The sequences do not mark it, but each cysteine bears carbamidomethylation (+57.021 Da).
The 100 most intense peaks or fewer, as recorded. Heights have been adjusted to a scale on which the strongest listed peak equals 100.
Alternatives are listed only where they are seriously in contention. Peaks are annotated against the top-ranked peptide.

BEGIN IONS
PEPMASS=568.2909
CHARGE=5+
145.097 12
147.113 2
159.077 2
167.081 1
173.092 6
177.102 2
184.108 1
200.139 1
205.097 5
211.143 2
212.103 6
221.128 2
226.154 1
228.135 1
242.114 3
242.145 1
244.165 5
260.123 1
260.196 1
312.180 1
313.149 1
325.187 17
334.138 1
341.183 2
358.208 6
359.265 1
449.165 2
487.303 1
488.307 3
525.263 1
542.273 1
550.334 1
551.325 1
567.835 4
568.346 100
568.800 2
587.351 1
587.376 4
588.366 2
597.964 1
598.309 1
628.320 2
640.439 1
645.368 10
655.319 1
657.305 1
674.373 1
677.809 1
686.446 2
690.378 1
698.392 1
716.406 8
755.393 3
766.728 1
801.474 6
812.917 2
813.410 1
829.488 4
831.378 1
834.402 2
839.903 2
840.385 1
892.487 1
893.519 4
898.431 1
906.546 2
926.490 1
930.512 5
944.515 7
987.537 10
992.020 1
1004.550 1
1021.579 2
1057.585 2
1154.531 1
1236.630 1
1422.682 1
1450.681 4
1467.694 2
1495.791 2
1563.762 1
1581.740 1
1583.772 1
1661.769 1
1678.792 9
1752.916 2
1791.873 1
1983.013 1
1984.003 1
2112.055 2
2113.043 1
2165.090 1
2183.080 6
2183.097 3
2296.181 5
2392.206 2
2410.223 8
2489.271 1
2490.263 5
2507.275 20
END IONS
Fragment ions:
y1	147.11
y2	244.17
y4	487.30
y6	645.37
y7	716.41
y8	829.49
y9	944.52
y14	1495.79
y15++	812.92
y16	1752.92
y18	1983.01
y18++	992.02
y19	2112.06
y20	2183.10
y21	2296.18
y22	2410.22
y23	2507.28
b2	173.09
b3	260.12
y2-H2O	226.15
y7-H2O	698.39
y20-H2O	2165.09
y22-H2O	2392.21
y23-H2O	2489.27
y23-NH3	2490.26
b3-H2O	242.11
b4-H2O	313.15
a2	145.10
int AS	159.08
int PN-CO	184.11
int NL-CO	200.14
int PN	212.10
int NL	228.14
int PNL	325.19
int PNLAE	525.26
y18 M+1	1984.00
y19 M+1	2113.04
Candidate: TASAPNLAETEKETAEHLDLAGTSRPK - 0.99
Modifications: none; Chemical formula: C119H197N35O45; Calculated monoisotopic mass: 2836.4203 Da; Precursor error: -0.8 ppm; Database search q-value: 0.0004; Source protein: Liprin-beta-1 (I79_017000, G3I0V9); Precursor neutral mass: 2836.418 Da

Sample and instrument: The sample derives from Cricetulus griseus. The study asks why mutant Chinese hamster ovary cells (CHO-MG) take up less polyamine and resist the polyamine synthesis inhibitor MGBG. Label-free membrane proteomics compared four biological replicates each of wild-type CHO and CHO-MG cells, alongside genome sequencing and knockdown or complementation of ATP13A3. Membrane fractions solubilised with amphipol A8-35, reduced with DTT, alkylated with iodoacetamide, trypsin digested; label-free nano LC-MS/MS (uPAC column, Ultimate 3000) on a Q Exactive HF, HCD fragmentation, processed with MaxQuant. Recorded for this sample: strain: CHO cells; material: cells; extract: membrane fraction. Proteolytic enzyme: trypsin. Instrument = Q Exactive HF. Fragments with a clear isotope pattern were recalculated as singly charged ions.